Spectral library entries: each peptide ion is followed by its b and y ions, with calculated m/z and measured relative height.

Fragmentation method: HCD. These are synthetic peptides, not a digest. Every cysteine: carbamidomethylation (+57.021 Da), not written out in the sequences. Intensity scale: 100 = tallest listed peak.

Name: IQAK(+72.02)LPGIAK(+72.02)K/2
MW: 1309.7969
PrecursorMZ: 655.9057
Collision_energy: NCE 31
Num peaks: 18
147.113 59 y1
242.150 70 b2
313.187 20 b3
347.229 34 y2
399.758 1 y7^2+
418.266 19 y3
513.303 27 b4
531.350 1 y4
582.853 2 b10^2+
588.372 4 y5
599.364 5 y10^2+
626.387 4 b5
685.424 100 y6
723.440 2 b6
798.508 33 y7
998.624 8 y8
1069.662 39 y9
1197.720 1 y10

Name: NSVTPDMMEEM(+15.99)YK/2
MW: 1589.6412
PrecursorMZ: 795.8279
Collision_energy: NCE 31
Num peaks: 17
147.113 16 y1
202.082 80 b2
301.151 100 b3
310.176 8 y2
402.198 50 b4
457.212 18 y3
586.254 15 y4
595.232 38 y9^2+
645.756 6 y10^2+
715.297 19 y5
846.337 25 y6
876.359 5 b8
977.378 20 y7
1092.405 19 y8
1189.457 89 y9
1290.505 23 y10
1389.573 7 y11

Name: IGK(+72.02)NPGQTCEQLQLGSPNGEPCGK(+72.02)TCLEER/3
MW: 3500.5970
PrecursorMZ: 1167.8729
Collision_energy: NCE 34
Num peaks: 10
175.119 62 y1
304.162 100 y2
371.229 74 b3
433.204 35 y3
485.272 77 b4
546.288 27 y4
767.405 20 b7
868.452 21 b8
1064.504 31 y8
1621.694 57 y13

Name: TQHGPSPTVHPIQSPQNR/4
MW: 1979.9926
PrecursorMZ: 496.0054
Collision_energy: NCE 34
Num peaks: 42
175.119 25 y1
184.090 1 b3^2+
230.114 7 b2
257.640 36 y4^2+
261.127 4 b5^2+
289.162 20 y2
301.156 2 y5^2+
304.643 4 b6^2+
353.169 3 b7^2+
365.186 4 y6^2+
367.172 19 b3
380.525 1 b11^3+
403.693 1 b8^2+
417.220 37 y3
418.219 7 b12^3+
424.194 15 b4
426.230 2 y11^3+
453.227 1 b9^2+
458.581 2 y12^3+
470.254 8 y8^2+
514.273 100 y4
521.757 20 b10^2+
522.267 11 b15^3+
538.783 10 y9^2+
570.283 5 b11^2+
588.318 2 y10^2+
601.305 43 y5
608.279 12 b6
626.825 14 b12^2+
627.322 10 y17^3+
638.841 5 y11^2+
687.368 20 y12^2+
690.855 6 b13^2+
729.364 50 y6
730.884 3 y13^2+
734.371 2 b14^2+
807.921 2 y15^2+
842.448 8 y7
905.448 11 b9
939.501 71 y8
1042.506 11 b10
1076.560 7 y9

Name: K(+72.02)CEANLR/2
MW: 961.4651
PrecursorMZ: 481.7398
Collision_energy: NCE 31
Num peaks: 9
175.119 22 y1
288.203 8 y2
361.154 1 b2
394.684 1 b6^2+
402.246 12 y3
473.283 48 y4
602.326 100 y5
762.356 1 y6
788.361 1 b6

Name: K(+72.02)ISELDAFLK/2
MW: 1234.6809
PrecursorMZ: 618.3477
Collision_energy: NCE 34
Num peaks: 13
147.113 18 y1
260.197 11 y2
314.207 12 b2
322.187 2 b5^2+
401.239 5 b3
407.265 14 y3
478.302 17 y4
593.329 7 y5
706.413 13 y6
829.430 4 b7
835.456 9 y7
922.488 100 y8
1035.572 14 y9

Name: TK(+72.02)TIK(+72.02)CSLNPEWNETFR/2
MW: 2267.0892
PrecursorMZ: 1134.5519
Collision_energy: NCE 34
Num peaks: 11
175.119 30 y1
302.171 41 b2
403.219 48 b3
423.235 7 y3
516.303 6 b4
666.321 15 y5
852.400 20 y6
1078.495 100 y8
1192.538 36 y9
1305.622 15 y10
1392.654 27 y11

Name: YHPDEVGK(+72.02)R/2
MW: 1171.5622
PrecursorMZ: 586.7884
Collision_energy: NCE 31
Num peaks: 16
175.119 8 y1
301.130 76 b2
375.235 1 y2
388.201 2 y6^2+
398.182 1 b3
432.257 2 y3
436.727 5 y7^2+
499.733 1 b8^2+
505.257 6 y8^2+
513.209 1 b4
531.325 5 y4
642.252 1 b5
660.367 10 y5
741.320 1 b6
775.394 4 y6
872.447 100 y7

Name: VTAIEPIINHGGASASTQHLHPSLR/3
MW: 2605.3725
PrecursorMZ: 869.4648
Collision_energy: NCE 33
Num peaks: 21
175.119 40 y1
201.123 18 b2
272.160 27 b3
385.245 11 b4
472.288 71 y4
514.287 11 b5
609.347 42 y5
722.431 19 y6
759.892 21 y15^2+
759.899 21 b16^2+
828.422 20 y16^2+
859.490 23 y7
885.443 11 y17^2+
941.985 20 y18^2+
1047.054 100 y20^2+
1111.575 26 y21^2+
1203.635 21 y23^2+
1254.159 8 y24^2+
1518.777 21 y15
1518.791 21 b16
1655.836 8 y16

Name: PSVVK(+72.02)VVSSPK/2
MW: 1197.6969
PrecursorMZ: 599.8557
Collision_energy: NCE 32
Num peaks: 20
147.113 54 y1
185.092 100 b2
244.166 89 y2
284.160 66 b3
331.198 35 y3
383.229 33 b4
391.245 9 b7^2+
418.230 38 y4
458.279 6 y8^2+
517.298 53 y5
551.329 5 y10^2+
583.345 68 b5
616.366 67 y6
682.413 9 b6
816.483 56 y7
868.514 6 b8
915.551 75 y8
955.546 9 b9
1014.619 33 y9
1101.651 61 y10

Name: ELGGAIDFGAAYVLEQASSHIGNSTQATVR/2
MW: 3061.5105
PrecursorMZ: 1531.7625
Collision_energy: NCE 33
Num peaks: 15
175.119 44 y1
357.177 15 b4
428.214 16 b5
446.272 20 y4
762.410 15 y7
803.393 14 b8
843.414 15 y16^2+
933.475 100 y9
1046.559 37 y10
1183.618 36 y11
1270.650 19 y12
1318.159 14 y25^2+
1357.682 33 y13
1428.719 17 y14
1556.778 17 y15

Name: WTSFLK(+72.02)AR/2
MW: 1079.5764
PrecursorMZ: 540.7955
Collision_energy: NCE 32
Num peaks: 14
175.119 31 y1
246.156 23 y2
280.182 2 y4^2+
288.134 20 b2
353.716 5 y5^2+
375.166 7 b3
418.221 4 b6^2+
446.272 37 y3
559.356 35 y4
635.319 6 b5
706.425 23 y5
793.457 100 y6
835.435 1 b6
894.504 36 y7